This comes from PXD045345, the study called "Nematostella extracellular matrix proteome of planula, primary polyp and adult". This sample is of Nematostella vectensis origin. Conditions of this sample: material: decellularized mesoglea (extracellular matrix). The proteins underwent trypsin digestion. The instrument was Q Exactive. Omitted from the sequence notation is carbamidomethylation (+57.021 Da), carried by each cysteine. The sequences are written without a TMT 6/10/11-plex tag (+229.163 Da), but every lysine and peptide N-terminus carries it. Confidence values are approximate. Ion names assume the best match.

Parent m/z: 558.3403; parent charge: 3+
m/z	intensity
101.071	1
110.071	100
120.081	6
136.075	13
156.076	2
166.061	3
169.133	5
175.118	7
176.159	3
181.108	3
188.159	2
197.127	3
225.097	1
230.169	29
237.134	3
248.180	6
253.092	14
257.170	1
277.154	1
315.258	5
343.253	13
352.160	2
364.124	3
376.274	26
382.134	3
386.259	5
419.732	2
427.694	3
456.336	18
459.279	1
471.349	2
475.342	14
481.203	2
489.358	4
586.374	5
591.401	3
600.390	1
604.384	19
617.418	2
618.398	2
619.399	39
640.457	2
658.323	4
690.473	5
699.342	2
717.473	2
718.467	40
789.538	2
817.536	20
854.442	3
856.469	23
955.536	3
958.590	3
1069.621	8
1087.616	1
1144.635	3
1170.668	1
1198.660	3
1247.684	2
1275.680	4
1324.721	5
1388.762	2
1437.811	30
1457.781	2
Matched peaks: 110.071 immonium H; 136.075 immonium Y; 225.097 internal HD-CO; 230.169 cleaved tag; 237.134 internal VH; 253.092 internal HD; 277.154 internal IY; 315.258 a1; 343.253 b1; 352.160 internal VHD; 364.124 internal HDE-H2O; 376.274 y1; 382.134 internal HDE; 419.732 y5-H2O++; 456.336 b2; 475.342 y2; 481.203 internal VHDE; 586.374 y3-H2O; 591.401 a3; 604.384 y3; 619.399 b3; 690.473 a4; 718.467 b4; 789.538 a5; 817.536 b5; 856.469 y5; 955.536 y6; 1069.621 b7; 1170.668 a8; 1198.660 b8
Best match: IIYVVHDEVK
Confidence: secure, 99%
Other candidates: none found
Modifications: only the fixed ones; Elemental formula: C73[13C]8H131N15[15N]2O20; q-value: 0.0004; Source protein: Proteasome subunit alpha type (NEMVEDRAFT_v1g235516, A7SIA2); Observed mass: 1671.999 Da; Residues whose order the peaks leave open: H6-D7